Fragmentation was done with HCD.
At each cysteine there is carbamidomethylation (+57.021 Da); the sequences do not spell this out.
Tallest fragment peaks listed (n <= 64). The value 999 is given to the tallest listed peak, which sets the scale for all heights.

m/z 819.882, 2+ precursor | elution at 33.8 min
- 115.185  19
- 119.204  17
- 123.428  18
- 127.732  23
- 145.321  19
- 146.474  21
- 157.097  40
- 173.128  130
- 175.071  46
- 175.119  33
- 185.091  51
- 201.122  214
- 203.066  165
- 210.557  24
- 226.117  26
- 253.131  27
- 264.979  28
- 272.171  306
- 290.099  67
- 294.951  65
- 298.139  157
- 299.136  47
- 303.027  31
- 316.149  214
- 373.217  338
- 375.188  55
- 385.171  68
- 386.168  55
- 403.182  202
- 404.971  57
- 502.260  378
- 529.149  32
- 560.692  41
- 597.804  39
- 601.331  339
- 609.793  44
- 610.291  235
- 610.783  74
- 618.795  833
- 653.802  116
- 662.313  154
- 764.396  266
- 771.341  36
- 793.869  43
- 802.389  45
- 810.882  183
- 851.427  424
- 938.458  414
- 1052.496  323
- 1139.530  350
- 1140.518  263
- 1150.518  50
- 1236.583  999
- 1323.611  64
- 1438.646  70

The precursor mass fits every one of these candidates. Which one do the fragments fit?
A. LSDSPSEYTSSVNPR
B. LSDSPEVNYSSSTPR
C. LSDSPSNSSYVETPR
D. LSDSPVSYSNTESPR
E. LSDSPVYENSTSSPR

C, namely LSDSPSNSSYVETPR.

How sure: 99%
Labelled peaks:
* 157.097 = internal SP-CO
* 173.128 = a2
* 175.071 = internal SS
* 175.119 = y1
* 185.091 = internal SP
* 201.122 = b2
* 203.066 = internal SD
* 272.171 = y2
* 290.099 = internal SDS
* 298.139 = b3-H2O
* 299.136 = internal PSN
* 316.149 = b3
* 373.217 = y3
* 375.188 = a4
* 385.171 = b4-H2O
* 386.168 = internal SPSN
* 403.182 = b4
* 502.260 = y4
* 601.331 = y5
* 609.793 = y11-H2O 2+
* 610.291 = y11-NH3 2+
* 618.795 = y11 2+
* 653.802 = y12-NH3 2+
* 662.313 = y12 2+
* 764.396 = y6
* 810.882 = precursor-H2O 2+
* 851.427 = y7
* 938.458 = y8
* 1052.496 = y9
* 1139.530 = y10
* 1236.583 = y11
* 1323.611 = y12
* 1438.646 = y13